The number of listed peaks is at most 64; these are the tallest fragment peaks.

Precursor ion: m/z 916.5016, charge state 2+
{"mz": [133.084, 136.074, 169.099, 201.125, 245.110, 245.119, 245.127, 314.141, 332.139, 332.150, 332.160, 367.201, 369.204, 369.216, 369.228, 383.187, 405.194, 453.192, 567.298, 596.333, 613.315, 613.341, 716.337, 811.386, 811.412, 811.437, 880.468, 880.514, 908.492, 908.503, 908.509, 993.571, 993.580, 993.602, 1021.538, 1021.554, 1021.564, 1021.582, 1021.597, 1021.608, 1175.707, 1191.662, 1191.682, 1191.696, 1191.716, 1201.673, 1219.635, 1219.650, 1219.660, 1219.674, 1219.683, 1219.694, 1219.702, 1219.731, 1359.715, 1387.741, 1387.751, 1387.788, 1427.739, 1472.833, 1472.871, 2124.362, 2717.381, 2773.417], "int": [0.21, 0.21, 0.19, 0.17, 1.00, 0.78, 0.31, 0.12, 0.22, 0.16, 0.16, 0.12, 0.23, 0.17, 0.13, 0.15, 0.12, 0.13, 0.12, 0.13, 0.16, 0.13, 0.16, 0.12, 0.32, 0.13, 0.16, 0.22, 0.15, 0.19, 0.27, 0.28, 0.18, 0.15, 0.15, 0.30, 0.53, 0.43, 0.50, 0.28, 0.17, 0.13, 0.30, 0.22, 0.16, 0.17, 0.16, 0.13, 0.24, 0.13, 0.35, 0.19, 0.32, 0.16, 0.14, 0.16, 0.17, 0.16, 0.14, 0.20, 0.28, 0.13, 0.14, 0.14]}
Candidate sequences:
- GPLDQVRAALPTPALSPE: strong
PTMs: none
Chemical formula: C81H134N22O26
Monoisotopic mass: 1830.9840 Da
Protein's organism: Homo sapiens
Measured neutral mass: 1830.989 Da
Order not fixed by the main ion series: G1-D4, Q5-A9, P11-T12, P13-A14, P17-E18
Assigned peaks: {"245.110": "y2", "332.150": "y3", "383.187": "b4", "613.315": "y6", "811.412": "y8", "908.492": "b9", "993.580": "a10", "1021.582": "b10", "1191.682": "a12", "1201.673": "b12-H2O", "1219.683": "b12", "1387.751": "b14"}

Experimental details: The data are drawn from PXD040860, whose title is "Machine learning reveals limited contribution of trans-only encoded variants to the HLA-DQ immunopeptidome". Derived from Homo sapiens. No digest: the peptides were measured without adding a protease. Instrument = TripleTOF 5600.